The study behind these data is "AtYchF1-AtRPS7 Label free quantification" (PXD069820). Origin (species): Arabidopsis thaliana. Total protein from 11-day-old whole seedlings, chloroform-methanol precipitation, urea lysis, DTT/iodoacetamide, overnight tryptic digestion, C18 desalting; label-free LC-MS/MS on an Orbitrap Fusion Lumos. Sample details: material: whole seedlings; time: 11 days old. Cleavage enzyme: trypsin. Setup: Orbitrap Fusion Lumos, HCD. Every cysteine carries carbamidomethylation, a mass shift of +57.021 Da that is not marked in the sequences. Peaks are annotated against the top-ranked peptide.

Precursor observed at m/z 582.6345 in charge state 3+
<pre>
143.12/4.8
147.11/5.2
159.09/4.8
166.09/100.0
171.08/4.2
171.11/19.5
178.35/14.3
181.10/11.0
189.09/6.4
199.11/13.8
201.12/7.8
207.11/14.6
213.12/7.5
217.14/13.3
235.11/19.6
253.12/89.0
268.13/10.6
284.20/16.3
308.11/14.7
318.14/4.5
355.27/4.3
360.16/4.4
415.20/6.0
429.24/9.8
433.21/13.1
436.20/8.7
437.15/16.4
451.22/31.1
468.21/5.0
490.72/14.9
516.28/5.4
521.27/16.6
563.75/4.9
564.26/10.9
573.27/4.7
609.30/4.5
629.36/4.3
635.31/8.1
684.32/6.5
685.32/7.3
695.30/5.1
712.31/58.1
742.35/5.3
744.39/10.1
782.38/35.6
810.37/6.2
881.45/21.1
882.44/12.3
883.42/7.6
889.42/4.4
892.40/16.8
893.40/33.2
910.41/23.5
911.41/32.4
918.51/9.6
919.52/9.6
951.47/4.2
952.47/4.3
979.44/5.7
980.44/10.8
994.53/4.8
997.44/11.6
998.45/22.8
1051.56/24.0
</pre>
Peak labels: y1 +K at 147.11; y4 +PQG at 429.24; y5 +S at 516.28; y6 +I at 629.36; y7 +D at 744.39; b3^2 +SDK at 166.09; b6 +PQW at 742.35; b7 +F at 889.42; b7-H2O^2 at 436.20; imm. W at 159.09
Proposed peptide: SDKPQWFLDISPQGK - 99%
Modified residues: none
Precursor error: +1.9 ppm
Share of listed intensity explained: 17%
Cleavages seen: 8 of 14
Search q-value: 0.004
Protein: Glutathione S-transferase DHAR1, mitochondrial (DHAR1, Q9FWR4)
Residues: 45-59
Species: Arabidopsis thaliana
Precursor neutral mass: 1744.882 Da
Termini: one end was not made by the enzyme